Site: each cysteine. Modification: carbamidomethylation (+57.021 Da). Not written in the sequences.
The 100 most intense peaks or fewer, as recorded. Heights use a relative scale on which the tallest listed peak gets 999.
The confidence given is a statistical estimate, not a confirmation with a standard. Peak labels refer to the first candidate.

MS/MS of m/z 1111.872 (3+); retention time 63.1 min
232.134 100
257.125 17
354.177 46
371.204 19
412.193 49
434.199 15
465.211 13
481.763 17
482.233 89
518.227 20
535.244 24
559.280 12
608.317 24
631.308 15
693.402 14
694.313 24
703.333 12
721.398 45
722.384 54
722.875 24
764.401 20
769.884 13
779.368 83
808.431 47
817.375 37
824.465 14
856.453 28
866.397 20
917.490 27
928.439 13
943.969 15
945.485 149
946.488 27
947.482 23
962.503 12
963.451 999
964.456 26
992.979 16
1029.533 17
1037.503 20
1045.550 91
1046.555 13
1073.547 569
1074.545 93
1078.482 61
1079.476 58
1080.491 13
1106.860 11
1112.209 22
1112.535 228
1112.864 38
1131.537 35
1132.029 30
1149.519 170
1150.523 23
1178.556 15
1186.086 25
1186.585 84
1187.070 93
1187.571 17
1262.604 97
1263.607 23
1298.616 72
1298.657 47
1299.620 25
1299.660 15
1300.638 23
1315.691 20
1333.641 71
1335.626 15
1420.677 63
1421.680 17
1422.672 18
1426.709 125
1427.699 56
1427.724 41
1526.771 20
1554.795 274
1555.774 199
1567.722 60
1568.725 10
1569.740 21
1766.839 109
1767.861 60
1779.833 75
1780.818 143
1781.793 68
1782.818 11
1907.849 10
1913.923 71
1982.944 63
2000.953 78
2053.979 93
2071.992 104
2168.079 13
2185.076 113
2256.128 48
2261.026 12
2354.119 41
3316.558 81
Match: no peptide assigned
Precursor neutral mass: 3332.594 Da

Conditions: The sample was prepared from Sordaria macrospora. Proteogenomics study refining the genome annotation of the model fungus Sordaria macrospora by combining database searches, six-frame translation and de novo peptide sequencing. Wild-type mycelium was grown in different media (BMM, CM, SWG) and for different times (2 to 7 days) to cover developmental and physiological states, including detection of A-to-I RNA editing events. The sample: strain: R19027 (wild type); genotype: wild type; genome: PRJNA391581; material: mycelium; time: 7 days; medium: BMM liquid medium; method: trypsin digestion, pH 8. Digest: trypsin.